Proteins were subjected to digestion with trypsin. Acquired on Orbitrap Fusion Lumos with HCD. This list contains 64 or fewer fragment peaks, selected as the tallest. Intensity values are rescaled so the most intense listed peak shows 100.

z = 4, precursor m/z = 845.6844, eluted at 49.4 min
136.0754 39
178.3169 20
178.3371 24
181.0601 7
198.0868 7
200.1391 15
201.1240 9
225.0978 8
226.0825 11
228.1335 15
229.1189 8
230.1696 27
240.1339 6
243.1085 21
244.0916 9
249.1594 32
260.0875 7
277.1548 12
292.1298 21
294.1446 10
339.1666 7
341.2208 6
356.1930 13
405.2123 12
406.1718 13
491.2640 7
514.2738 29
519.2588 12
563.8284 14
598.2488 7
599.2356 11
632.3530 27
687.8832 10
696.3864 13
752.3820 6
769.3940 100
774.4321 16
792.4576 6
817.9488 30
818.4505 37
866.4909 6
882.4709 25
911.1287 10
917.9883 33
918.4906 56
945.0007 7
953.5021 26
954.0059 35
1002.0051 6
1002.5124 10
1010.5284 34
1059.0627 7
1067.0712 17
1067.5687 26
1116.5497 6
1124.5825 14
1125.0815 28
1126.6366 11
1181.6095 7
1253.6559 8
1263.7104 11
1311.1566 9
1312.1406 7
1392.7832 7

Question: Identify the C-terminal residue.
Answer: Arginine [R].

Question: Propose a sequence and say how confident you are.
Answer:
1. IYQNIQDGSLDLNAAESGVQHK[TMT6plex]PSAPQGGR - 99%

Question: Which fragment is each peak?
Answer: immonium Y at 136.0754, internal NI-CO at 200.1391, internal SL at 201.1240, internal NI at 228.1335, internal LD at 229.1189, intact tag at 230.1696, internal QN at 243.1085, internal QD at 244.0916, a2 at 249.1594, internal DGS at 260.0875, b2 at 277.1548, internal YQ at 292.1298, internal QNI at 356.1930, b3 at 405.2123, internal YQN at 406.1718, a4 at 491.2640, y5 at 514.2738, b4 at 519.2588, y9 2+ at 563.8284, y10 2+ at 632.3530, y11 2+ at 696.3864, y8 at 769.3940, y13 2+ at 774.4321, y14 2+ at 817.9488, y14 2+ isotope at 818.4505, y15 2+ at 882.4709, y16 2+ at 917.9883, y16 2+ isotope at 918.4906, y17-NH3 2+ at 945.0007, y17 2+ at 953.5021, y17 2+ isotope at 954.0059, y18 2+ at 1010.5284, y19 2+ at 1067.0712, y19 2+ isotope at 1067.5687, y20 2+ at 1124.5825, y20 2+ isotope at 1125.0815, y10 at 1263.7104

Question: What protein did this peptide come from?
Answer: Ras-related protein Rab-14 (RAB14, P61106), residues 172 to 201.

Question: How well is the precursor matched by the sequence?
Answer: Referenced to the computed m/z of 845.6853, the error is -1.0 ppm.

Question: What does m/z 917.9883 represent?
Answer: The m/z 917.9883 peak is y16 2+, meaning the last 16 residues (AESGVQHKPSAPQGGR), charge 2+.

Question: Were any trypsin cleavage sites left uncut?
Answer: Missed sites: 0.